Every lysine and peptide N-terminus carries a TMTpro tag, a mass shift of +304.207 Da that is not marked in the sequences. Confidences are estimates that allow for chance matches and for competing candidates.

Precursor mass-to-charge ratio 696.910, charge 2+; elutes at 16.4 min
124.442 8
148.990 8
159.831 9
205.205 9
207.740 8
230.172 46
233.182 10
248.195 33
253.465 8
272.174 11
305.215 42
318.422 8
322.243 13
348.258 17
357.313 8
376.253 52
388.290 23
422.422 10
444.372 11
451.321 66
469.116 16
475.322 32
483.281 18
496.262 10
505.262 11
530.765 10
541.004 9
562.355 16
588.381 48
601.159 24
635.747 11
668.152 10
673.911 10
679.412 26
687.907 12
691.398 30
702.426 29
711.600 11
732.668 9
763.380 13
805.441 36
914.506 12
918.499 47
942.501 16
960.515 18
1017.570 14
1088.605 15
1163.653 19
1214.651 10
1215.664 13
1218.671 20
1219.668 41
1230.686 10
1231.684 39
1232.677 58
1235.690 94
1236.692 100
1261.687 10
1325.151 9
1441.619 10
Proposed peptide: AVSENHK, probability 0.99
Theoretical neutral mass: 1391.8018 Da; Intensity explained: 35%; Order not fixed by the main ion series: none
Fragment matches:
124.442 8 n/a
148.990 8 n/a
159.831 9 n/a
205.205 9 n/a
207.740 8 n/a
230.172 46 n/a
233.182 10 n/a
248.195 33 n/a
253.465 8 n/a
272.174 11 n/a
305.215 42 tag ion
318.422 8 n/a
322.243 13 n/a
348.258 17 a1
357.313 8 n/a
376.253 52 b1
388.290 23 n/a
422.422 10 n/a
444.372 11 n/a
451.321 66 y1
469.116 16 n/a
475.322 32 b2
483.281 18 n/a
496.262 10 n/a
505.262 11 n/a
530.765 10 n/a
541.004 9 n/a
562.355 16 b3
588.381 48 y2
601.159 24 n/a
635.747 11 n/a
668.152 10 n/a
673.911 10 n/a
679.412 26 n/a
687.907 12 parent-H2O^2+
691.398 30 b4
702.426 29 y3
711.600 11 n/a
732.668 9 n/a
763.380 13 n/a
805.441 36 b5
914.506 12 a6
918.499 47 y5
942.501 16 b6
960.515 18 n/a
1017.570 14 y6
1088.605 15 n/a
1163.653 19 n/a
1214.651 10 n/a
1215.664 13 n/a
1218.671 20 n/a
1219.668 41 n/a
1230.686 10 n/a
1231.684 39 n/a
1232.677 58 n/a
1235.690 94 n/a
1236.692 100 n/a
1261.687 10 n/a
1325.151 9 n/a
1441.619 10 n/a

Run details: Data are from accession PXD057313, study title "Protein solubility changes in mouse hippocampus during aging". The sample material stems from Mus musculus. Experimental condition: run type: fraction series; material: hippocampus; fraction: 40. The protease here was trypsin. MS instrument: Orbitrap Exploris 480 | fragmentation: HCD.